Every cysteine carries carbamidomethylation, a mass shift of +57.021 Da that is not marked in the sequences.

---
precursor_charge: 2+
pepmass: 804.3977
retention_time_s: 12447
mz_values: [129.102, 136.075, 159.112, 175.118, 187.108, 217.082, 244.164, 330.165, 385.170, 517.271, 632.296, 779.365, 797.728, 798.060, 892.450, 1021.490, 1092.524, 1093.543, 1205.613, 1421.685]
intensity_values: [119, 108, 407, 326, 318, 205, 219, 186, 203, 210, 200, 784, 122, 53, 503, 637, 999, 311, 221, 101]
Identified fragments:
ion	m/z
y1 +R	175.12
y4 +VQD	517.27
y5 +D	632.30
y6 +F	779.37
y7 +I	892.45
y8 +E	1021.49
y9 +A	1092.52
y10 +L	1205.61
y12 +SE	1421.69
b2 +SV	187.11
b4-H2O	385.17
a2	159.11
internal SE	217.08
internal SEL	330.17
Putative peptide: SVSELAEIFDVQDR - 0.99
Formula: C69H110N18O26
Taxon: Pseudomonas putida
Precursor neutral mass: 1606.781 Da

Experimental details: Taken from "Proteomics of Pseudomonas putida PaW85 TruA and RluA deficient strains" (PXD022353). Organism of origin: Pseudomonas putida KT2440. Digest: trypsin. Instrument = LTQ Orbitrap XL.